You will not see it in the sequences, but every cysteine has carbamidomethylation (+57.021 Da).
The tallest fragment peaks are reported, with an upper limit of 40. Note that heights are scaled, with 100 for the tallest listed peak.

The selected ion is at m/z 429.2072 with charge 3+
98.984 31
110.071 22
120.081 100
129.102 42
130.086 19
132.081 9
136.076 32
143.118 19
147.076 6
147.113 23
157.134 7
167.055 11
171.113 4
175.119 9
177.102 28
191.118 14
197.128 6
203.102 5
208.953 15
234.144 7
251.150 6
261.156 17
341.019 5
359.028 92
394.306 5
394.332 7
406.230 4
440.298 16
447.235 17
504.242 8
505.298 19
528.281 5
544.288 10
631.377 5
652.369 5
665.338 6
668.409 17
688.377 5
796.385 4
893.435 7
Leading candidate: FASSPMHFYAK
Posterior probability: 0.99
Could also be: nothing close
PTMs: none; Elemental formula: C61H84N14O15S; Mass error: +2.8 ppm; Intensity explained: 41%; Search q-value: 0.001; Residues whose order the peaks leave open: F1-S4, F8-A10
Peak identities:
147.113,y(1) +K
528.281,y(4) +FYA
665.338,y(5) +H
796.385,y(6) +M
893.435,y(7) +P
129.102,y(1)-H2O
130.086,y(1)-NH3
191.118,a(2)
110.071,immonium H
120.081,immonium F
136.076,immonium Y

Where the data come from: In terms of species, the sample is from Schistosoma mansoni. Recorded for this sample: material: esophageal fragment; time: adult, 45 days after mouse infection. Protein digestion was performed with trypsin.